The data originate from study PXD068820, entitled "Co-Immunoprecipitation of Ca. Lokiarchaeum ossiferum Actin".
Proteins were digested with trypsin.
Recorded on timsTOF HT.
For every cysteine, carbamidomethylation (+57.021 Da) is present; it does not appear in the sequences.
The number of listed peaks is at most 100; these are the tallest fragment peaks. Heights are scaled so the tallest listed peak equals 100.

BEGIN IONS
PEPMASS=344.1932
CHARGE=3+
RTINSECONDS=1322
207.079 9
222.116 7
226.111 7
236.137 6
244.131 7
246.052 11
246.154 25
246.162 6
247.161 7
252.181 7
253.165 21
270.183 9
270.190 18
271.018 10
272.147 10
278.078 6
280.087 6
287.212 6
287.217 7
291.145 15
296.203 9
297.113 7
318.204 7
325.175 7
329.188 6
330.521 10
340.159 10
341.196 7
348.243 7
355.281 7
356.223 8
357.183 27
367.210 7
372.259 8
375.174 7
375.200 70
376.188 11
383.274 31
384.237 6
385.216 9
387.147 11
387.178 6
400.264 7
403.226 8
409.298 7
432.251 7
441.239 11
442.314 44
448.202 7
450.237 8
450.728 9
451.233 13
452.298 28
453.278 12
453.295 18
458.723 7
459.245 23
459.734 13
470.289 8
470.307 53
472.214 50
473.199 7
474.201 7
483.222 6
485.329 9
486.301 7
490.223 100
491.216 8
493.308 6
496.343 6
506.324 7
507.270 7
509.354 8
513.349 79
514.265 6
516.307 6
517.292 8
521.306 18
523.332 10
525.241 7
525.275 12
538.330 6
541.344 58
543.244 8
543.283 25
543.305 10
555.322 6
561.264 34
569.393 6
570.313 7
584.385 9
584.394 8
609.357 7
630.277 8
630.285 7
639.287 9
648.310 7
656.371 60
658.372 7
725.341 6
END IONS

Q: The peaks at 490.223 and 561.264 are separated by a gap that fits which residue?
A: The gap amounts to 71.041; the matching residue is alanine (A) at residue mass 71.037.

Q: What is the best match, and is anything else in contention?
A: IRLSADEAR
Confidence: high, 99%
Other candidates: none close

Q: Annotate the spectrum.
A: 246.154 -> y2; 375.200 -> y3; 490.223 -> y4; 561.264 -> y5; 459.245 -> y8++; 270.190 -> b2; 383.274 -> b3; 470.307 -> b4; 541.344 -> b5; 656.371 -> b6; 357.183 -> y3-H2O; 472.214 -> y4-H2O; 473.199 -> y4-NH3; 543.244 -> y5-H2O; 630.285 -> y6-H2O; 450.237 -> y8-H2O++; 450.728 -> y8-NH3++; 252.181 -> b2-H2O; 253.165 -> b2-NH3; 452.298 -> b4-H2O; 453.278 -> b4-NH3; 523.332 -> b5-H2O; 355.281 -> a3; 442.314 -> a4; 513.349 -> a5; 387.147 -> ADEA internal

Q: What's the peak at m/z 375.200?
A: Peak at m/z 375.200, assigned y3: the last 3 residues (EAR), charge 1+.